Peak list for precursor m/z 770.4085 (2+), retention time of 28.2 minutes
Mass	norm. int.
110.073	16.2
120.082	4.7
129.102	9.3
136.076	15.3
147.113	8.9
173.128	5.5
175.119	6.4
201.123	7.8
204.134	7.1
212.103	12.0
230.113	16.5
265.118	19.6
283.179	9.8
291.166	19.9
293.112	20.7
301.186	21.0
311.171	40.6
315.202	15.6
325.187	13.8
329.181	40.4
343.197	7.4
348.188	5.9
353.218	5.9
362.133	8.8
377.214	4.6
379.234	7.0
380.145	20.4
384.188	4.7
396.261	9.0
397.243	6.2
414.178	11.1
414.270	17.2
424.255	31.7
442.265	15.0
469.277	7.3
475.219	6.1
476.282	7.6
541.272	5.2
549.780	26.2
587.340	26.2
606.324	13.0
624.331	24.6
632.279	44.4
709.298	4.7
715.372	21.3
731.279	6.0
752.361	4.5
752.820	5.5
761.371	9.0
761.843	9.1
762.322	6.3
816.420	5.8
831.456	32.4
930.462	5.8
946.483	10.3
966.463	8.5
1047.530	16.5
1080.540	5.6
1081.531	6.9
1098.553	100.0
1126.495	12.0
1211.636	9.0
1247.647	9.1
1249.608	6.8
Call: GATVLPANTPGNVGSGK [0.99]
Monoisotopic mass: 1538.8053 Da
Precursor mass error: -1.8 ppm
Backbone bonds with an ion: 10 of 16
Protein's organism: Homo sapiens
Residues whose order the peaks leave open: G1-T3, P6-A7, P10-V13
Fragment assignments:
  147.113 y1
  204.134 y2
  291.166 y3
  348.188 y4
  715.372 y8
  816.420 y9
  930.462 y10
  1098.553 y12
  549.780 y12 2+
  1211.636 y13
  606.324 y13 2+
  230.113 b3
  329.181 b4
  442.265 b5
  129.102 y1-H2O
  1080.540 y12-H2O
  1081.531 y12-NH3
  541.272 y12-NH3 2+
  212.103 b3-H2O
  311.171 b4-H2O
  424.255 b5-H2O
  301.186 a4
  414.270 a5
  173.128 int(TV-CO)
  201.123 int(TV)
  384.188 int(PANT)
Looks chimeric with: YESLTDPSKLDSGK/2 at m/z 770.38, with b2 293.112, b3 380.145, b6 709.298, y8 831.456, y9 946.483, y10 1047.530, y12 1247.647

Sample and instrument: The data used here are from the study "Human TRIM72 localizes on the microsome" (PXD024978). Sample origin: Homo sapiens. Conditions of this sample: strain: HEK293T; material: TRIM72-bound microvesicle fraction (size exclusion chromatography); genotype: overexpression of 2xStrep-tagged human TRIM72; time: 48 h after transfection; extract: streptactin affinity purification and size exclusion fraction, FASP digest. Digestion: trypsin. These are HCD spectra acquired on Q Exactive.